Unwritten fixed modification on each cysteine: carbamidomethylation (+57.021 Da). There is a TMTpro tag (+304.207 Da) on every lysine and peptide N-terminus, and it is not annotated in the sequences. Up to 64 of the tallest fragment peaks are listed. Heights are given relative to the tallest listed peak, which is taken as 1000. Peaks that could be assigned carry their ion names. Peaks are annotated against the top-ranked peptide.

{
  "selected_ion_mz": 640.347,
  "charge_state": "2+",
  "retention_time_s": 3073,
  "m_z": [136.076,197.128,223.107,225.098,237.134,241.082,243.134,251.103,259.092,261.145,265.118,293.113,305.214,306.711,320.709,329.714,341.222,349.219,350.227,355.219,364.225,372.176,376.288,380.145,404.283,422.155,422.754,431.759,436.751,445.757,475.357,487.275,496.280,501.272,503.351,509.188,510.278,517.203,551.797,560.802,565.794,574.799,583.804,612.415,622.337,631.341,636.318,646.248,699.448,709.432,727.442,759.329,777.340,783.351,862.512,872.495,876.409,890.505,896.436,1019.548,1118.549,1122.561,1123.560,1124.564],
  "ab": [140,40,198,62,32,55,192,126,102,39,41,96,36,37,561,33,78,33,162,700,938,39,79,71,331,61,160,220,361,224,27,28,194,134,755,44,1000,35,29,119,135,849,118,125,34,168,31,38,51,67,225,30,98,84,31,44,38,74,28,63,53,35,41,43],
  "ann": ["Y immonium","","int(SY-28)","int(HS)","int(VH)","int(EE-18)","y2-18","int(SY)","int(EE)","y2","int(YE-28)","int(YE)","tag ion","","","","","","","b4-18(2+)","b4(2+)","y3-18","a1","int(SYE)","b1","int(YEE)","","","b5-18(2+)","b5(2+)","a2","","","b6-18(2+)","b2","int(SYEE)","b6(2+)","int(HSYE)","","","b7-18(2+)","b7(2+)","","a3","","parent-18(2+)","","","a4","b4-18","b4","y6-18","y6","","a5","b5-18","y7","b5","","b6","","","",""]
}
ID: VVHSYEEL (near certain)
Theoretical neutral mass: 1278.6781 Da; Bonds covered: 6 of 7; Precursor neutral mass: 1278.679 Da; Termini: one end was not made by the enzyme

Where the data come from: Species: Mus musculus. Protein cleavage by trypsin. Spectra were acquired by HCD fragmentation.